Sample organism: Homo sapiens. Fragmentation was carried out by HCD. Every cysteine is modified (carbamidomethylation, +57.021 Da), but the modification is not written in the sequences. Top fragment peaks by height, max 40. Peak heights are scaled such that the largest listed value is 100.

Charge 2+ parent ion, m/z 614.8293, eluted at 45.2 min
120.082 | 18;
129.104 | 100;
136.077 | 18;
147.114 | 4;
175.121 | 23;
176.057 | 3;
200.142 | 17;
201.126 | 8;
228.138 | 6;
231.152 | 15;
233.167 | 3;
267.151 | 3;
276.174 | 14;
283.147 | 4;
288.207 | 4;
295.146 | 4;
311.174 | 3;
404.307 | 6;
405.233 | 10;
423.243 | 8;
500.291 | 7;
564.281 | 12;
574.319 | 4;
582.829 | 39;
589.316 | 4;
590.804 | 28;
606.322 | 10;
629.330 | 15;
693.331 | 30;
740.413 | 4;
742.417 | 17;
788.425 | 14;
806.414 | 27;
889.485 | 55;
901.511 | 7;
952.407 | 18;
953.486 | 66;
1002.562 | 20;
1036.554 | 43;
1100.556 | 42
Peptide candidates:
1. KFFIEEM(+15.99)IR, very strong
Molecular formula: C57H89N13O15S; Theoretical neutral mass: 1227.6322 Da; Cleavages seen: 7 of 8; Protein: UDP-glucose 4-epimerase (GALE, Q14376); Position in protein: 161-169; Protein's organism: Homo sapiens; Observed mass: 1227.644 Da; Order taken from the database: E6-M7
Fragment annotation:
F immonium: 120.082
y1: 175.121
b2: 276.174
y2: 288.207
b3-H2O: 405.233
b3: 423.243
y4-CH4SO: 500.291
y4: 564.281
precursor-CH4SO 2+: 582.829
precursor-NH3 2+: 606.322
y5-CH4SO: 629.330
y5: 693.331
y6-CH4SO: 742.417
y6: 806.414
y7-CH4SO: 889.485
y7: 953.486
y8-CH4SO: 1036.554
y8: 1100.556